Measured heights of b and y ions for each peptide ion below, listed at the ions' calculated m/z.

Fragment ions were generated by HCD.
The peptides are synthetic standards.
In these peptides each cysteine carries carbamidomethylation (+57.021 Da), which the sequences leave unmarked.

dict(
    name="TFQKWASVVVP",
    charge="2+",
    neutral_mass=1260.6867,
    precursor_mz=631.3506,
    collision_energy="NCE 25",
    peak_mz=[116.071, 1047.562, 948.494, 524.285, 1146.631, 215.139, 474.751, 573.819, 762.393, 849.425, 249.123, 505.277, 377.182],
    y=[100, 83, 58, 55, 53, 36, 23, 13, 10, 9, 7, 4, 4],
    assignment=["y(1)", "b(9)", "b(8)", "b(9)^2+", "b(10)", "y(2)", "b(8)^2+", "b(10)^2+", "b(6)", "b(7)", "b(2)", "b(4)", "b(3)"]
)

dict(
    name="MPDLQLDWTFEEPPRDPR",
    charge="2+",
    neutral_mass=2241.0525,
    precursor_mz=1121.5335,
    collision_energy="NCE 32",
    peak_mz=[272.172, 737.405, 175.119, 813.381, 949.973, 1970.895, 715.347, 866.448, 1429.686, 1007.487, 999.460, 344.127, 585.270, 698.354, 457.212, 229.101],
    y=[100, 6, 5, 2, 2, 2, 1, 1, 1, 1, 1, 1, 1, 1, 1, 1],
    assignment=["y(2)", "y(6)", "y(1)", "b(7)", "y(15)^2+", "b(16)", "y(11)^2+", "y(7)", "y(11)", "y(16)^2+", "b(8)", "b(3)", "b(5)", "b(6)", "b(4)", "b(2)"]
)

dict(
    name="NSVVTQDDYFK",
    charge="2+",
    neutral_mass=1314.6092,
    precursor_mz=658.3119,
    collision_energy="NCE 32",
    peak_mz=[1015.473, 916.405, 301.151, 202.082, 457.245, 1114.542, 687.298, 815.357, 572.271, 294.181, 147.113, 400.219, 458.706, 1201.573, 508.240, 408.182, 501.267],
    y=[100, 98, 82, 54, 24, 24, 23, 20, 20, 16, 9, 5, 2, 2, 1, 1, 1],
    assignment=["y(8)", "y(7)", "b(3)", "b(2)", "y(3)", "y(9)", "y(5)", "y(6)", "y(4)", "y(2)", "y(1)", "b(4)", "y(7)^2+", "y(10)", "y(8)^2+", "y(6)^2+", "b(5)"]
)

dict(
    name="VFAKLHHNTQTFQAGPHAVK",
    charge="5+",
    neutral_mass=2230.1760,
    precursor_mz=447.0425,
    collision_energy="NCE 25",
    peak_mz=[340.198, 639.341, 679.389, 588.817, 608.352, 477.761, 404.227, 524.788, 147.113, 304.679, 528.285, 247.144, 317.218, 551.330, 276.169, 392.881, 474.264, 426.563, 807.447, 246.181, 454.277, 712.875, 318.843, 350.194, 558.282, 417.243, 662.675, 352.526, 662.354, 592.315, 595.976, 318.181, 269.821, 512.595, 954.516, 475.586, 227.642, 768.389, 642.838, 833.478],
    y=[100, 98, 81, 75, 65, 59, 48, 46, 44, 43, 39, 38, 30, 30, 29, 23, 22, 20, 19, 18, 15, 13, 13, 12, 10, 8, 7, 7, 6, 6, 6, 5, 5, 5, 4, 4, 3, 3, 3, 3],
    assignment=["y(7)^2+", "b(11)^2+", "y(7)", "b(10)^2+", "y(6)", "y(9)^2+", "y(8)^2+", "b(9)^2+", "y(1)", "y(6)^2+", "y(10)^2+", "b(2)", "y(3)", "y(5)", "y(5)^2+", "b(10)^3+", "b(8)^2+", "b(11)^3+", "y(8)", "y(2)", "y(4)", "b(12)^2+", "y(9)^3+", "b(9)^3+", "y(15)^3+", "b(7)^2+", "b(18)^3+", "y(10)^3+", "y(18)^3+", "y(11)^2+", "y(16)^3+", "b(3)", "y(8)^3+", "y(14)^3+", "y(9)", "b(12)^3+", "y(4)^2+", "y(14)^2+", "y(12)^2+", "b(7)"]
)

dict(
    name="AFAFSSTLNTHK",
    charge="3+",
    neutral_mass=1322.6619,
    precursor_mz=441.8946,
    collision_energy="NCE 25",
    peak_mz=[553.285, 219.113, 887.458, 517.767, 444.233, 800.426, 626.820, 713.394, 612.346, 499.262, 147.113, 400.717, 290.150, 385.219],
    y=[100, 65, 51, 41, 36, 22, 13, 13, 13, 10, 7, 6, 3, 2],
    assignment=["y(10)^2+", "b(2)", "y(8)", "y(9)^2+", "y(8)^2+", "y(7)", "y(11)^2+", "y(6)", "y(5)", "y(4)", "y(1)", "y(7)^2+", "b(3)", "y(3)"]
)

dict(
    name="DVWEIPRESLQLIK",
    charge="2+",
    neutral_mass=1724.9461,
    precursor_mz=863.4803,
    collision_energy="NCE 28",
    peak_mz=[530.225, 677.344, 805.967, 1083.652, 733.886, 260.197, 147.113, 756.433, 1466.764, 1353.680, 373.281, 643.309, 598.872, 1579.848, 1225.621, 401.182, 1196.736, 1325.779, 501.340, 790.428, 701.456, 215.103, 542.330, 663.393, 1025.505, 1112.537, 896.462, 986.599, 830.498, 614.424],
    y=[100, 93, 86, 82, 76, 72, 62, 61, 52, 51, 42, 39, 36, 30, 28, 27, 19, 15, 14, 14, 12, 12, 11, 10, 8, 7, 3, 3, 3, 2],
    assignment=["b(4)", "b(11)^2+", "y(13)^2+", "y(9)", "b(12)^2+", "y(2)", "y(1)", "y(12)^2+", "b(12)", "b(11)", "y(3)", "b(5)", "y(10)^2+", "b(13)", "b(10)", "b(3)", "y(10)", "y(11)", "y(4)", "b(13)^2+", "y(6)", "b(2)", "y(9)^2+", "y(11)^2+", "b(8)", "b(9)", "b(7)", "y(8)", "y(7)", "y(5)"]
)

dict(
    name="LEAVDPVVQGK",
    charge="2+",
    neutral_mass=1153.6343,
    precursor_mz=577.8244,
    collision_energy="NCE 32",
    peak_mz=[243.134, 627.382, 314.171, 912.515, 742.409, 332.193, 431.261, 841.478, 147.113, 204.134, 1041.557, 528.266, 724.388, 413.239, 530.330, 371.708, 521.282, 625.319],
    y=[100, 94, 56, 53, 51, 25, 24, 22, 9, 9, 8, 4, 4, 4, 4, 4, 2, 1],
    assignment=["b(2)", "y(6)", "b(3)", "y(9)", "y(7)", "y(3)", "y(4)", "y(8)", "y(1)", "y(2)", "y(10)", "b(5)", "b(7)", "b(4)", "y(5)", "y(7)^2+", "y(10)^2+", "b(6)"]
)

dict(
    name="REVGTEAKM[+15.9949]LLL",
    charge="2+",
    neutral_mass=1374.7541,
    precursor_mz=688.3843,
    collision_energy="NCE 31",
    peak_mz=[871.463, 566.295, 743.368, 622.837, 672.331, 509.753, 1018.499, 543.289, 245.186, 385.219, 633.400, 286.151, 436.235, 442.241, 505.305, 1131.583, 132.102, 704.438, 358.270],
    y=[100, 75, 50, 36, 36, 26, 10, 10, 9, 9, 6, 6, 5, 3, 3, 3, 2, 2, 2],
    assignment=["b(8)", "b(10)^2+", "b(7)", "b(11)^2+", "b(6)", "b(9)^2+", "b(9)", "b(5)", "y(2)", "b(3)", "y(5)", "b(2)", "b(8)^2+", "b(4)", "y(4)", "b(10)", "y(1)", "y(6)", "y(3)"]
)

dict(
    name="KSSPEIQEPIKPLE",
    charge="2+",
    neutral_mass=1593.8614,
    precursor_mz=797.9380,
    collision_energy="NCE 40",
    peak_mz=[358.197, 261.145, 486.292, 899.447, 529.262, 148.060, 303.166, 642.346, 216.134, 450.227, 696.429, 770.404, 996.500, 1109.584, 400.219, 1237.679, 724.411],
    y=[100, 91, 33, 21, 18, 17, 16, 15, 10, 10, 9, 9, 6, 5, 3, 2, 2],
    assignment=["y(3)", "y(2)", "y(4)", "b(8)", "b(5)", "y(1)", "b(3)", "b(6)", "b(2)", "b(8)^2+", "y(6)", "b(7)", "b(9)", "b(10)", "b(4)", "b(11)", "b(13)^2+"]
)

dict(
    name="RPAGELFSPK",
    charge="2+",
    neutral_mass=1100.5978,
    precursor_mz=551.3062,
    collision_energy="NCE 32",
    peak_mz=[244.166, 858.447, 771.415, 331.198, 624.346, 147.113, 511.262, 945.504, 429.727, 478.253, 478.266, 591.350, 386.211, 473.256, 848.451, 312.677, 254.161, 955.500, 777.414, 325.198, 382.220, 256.135],
    y=[100, 80, 29, 23, 19, 13, 11, 10, 6, 4, 4, 3, 3, 3, 2, 2, 2, 1, 1, 1, 1, 1],
    assignment=["y(2)", "b(8)", "b(7)", "y(3)", "b(6)", "y(1)", "b(5)", "y(9)", "b(8)^2+", "b(9)^2+", "y(4)", "y(5)", "b(7)^2+", "y(9)^2+", "y(8)", "b(6)^2+", "b(2)", "b(9)", "y(7)", "b(3)", "b(4)", "b(5)^2+"]
)

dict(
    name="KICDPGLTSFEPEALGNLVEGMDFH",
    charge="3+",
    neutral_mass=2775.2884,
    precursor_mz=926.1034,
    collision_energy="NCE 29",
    peak_mz=[1118.494, 834.345, 735.277, 606.234, 1248.593, 764.859, 156.077, 517.244, 972.482, 303.145, 418.172, 784.402, 773.366, 885.450, 947.429, 971.983, 1231.578, 624.800, 1061.472, 829.908, 737.848, 549.213, 858.419, 402.217, 671.318, 1302.615, 673.326, 1528.710, 915.441, 443.229, 242.186, 392.705, 1474.688, 616.292, 486.745, 336.163],
    y=[100, 95, 93, 88, 86, 78, 77, 59, 56, 54, 46, 42, 41, 33, 31, 30, 25, 24, 24, 18, 15, 15, 13, 12, 12, 10, 8, 7, 7, 6, 4, 4, 3, 3, 3, 3],
    assignment=["y(10)", "y(7)", "y(6)", "y(5)", "b(11)", "y(14)^2+", "y(1)", "b(4)", "b(9)", "y(2)", "y(3)", "b(7)", "b(14)^2+", "b(8)", "y(8)", "b(18)^2+", "y(11)", "b(11)^2+", "y(9)", "b(15)^2+", "b(13)^2+", "y(4)", "b(16)^2+", "b(3)", "b(6)", "y(12)", "b(12)^2+", "y(14)", "b(17)^2+", "b(8)^2+", "b(2)", "b(7)^2+", "b(13)", "y(11)^2+", "b(9)^2+", "b(6)^2+"]
)

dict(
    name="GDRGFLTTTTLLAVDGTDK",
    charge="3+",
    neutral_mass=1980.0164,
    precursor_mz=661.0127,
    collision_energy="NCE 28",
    peak_mz=[705.341, 818.425, 634.304, 904.991, 931.509, 535.236, 420.209, 747.378, 1050.521, 1163.605, 646.331, 147.113, 582.306, 525.764, 1133.605, 638.848, 424.717, 409.716, 262.140, 363.187],
    y=[100, 83, 54, 45, 24, 21, 21, 16, 15, 15, 13, 12, 7, 7, 7, 6, 3, 2, 2, 2],
    assignment=["y(7)", "y(8)", "y(6)", "y(17)^2+", "y(9)", "y(5)", "y(4)", "b(7)", "b(10)", "b(11)", "b(6)", "y(1)", "b(11)^2+", "b(10)^2+", "y(11)", "b(12)^2+", "b(8)^2+", "y(8)^2+", "y(2)", "y(3)"]
)

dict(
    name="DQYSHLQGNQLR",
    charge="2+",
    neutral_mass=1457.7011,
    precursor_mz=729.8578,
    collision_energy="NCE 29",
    peak_mz=[715.385, 828.469, 244.093, 587.326, 483.267, 608.315, 1052.560, 526.783, 965.528, 631.247, 672.344, 744.331, 175.119, 1215.623, 407.156, 872.390, 494.188, 530.305, 288.203, 416.262, 1284.597, 1171.513, 1043.454, 929.411, 642.802, 522.231],
    y=[100, 79, 78, 62, 53, 53, 42, 40, 40, 29, 29, 28, 19, 18, 18, 15, 8, 7, 7, 7, 4, 4, 3, 2, 1, 1],
    assignment=["y(6)", "y(7)", "b(2)", "y(5)", "y(8)^2+", "y(10)^2+", "y(9)", "y(9)^2+", "y(8)", "b(5)", "y(11)^2+", "b(6)", "y(1)", "y(10)", "b(3)", "b(7)", "b(4)", "y(4)", "y(2)", "y(3)", "b(11)", "b(10)", "b(9)", "b(8)", "b(11)^2+", "b(9)^2+"]
)